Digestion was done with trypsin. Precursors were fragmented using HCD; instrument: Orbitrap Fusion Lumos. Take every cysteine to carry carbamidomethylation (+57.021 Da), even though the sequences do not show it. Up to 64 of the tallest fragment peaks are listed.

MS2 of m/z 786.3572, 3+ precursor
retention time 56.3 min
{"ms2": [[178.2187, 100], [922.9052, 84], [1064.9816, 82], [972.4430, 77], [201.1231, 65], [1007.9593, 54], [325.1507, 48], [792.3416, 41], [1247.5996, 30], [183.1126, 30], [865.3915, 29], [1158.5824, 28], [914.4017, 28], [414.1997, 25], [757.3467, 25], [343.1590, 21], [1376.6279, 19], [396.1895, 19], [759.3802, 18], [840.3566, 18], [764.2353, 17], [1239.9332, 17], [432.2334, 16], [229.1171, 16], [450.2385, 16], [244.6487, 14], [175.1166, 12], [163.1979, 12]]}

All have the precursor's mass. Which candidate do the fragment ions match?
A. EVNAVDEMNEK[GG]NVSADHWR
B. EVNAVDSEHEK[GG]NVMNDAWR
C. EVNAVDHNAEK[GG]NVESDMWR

B
Matching b and y ions: 10 for A, 14 for B and 9 for C.

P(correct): 99%
Annotated peaks: 922.9052 y14++; 1064.9816 y17++; 972.4430 y15++; 201.1231 a2; 1007.9593 y16++; 325.1507 b3-H2O; 792.3416 y6; 1247.5996 y9; 865.3915 y13++; 914.4017 y14-NH3++; 414.1997 b4; 757.3467 y11++; 343.1590 b3; 1376.6279 y10; 396.1895 b4-H2O; 840.3566 b14-NH3++; 432.2334 y3; 229.1171 b2; 175.1166 y1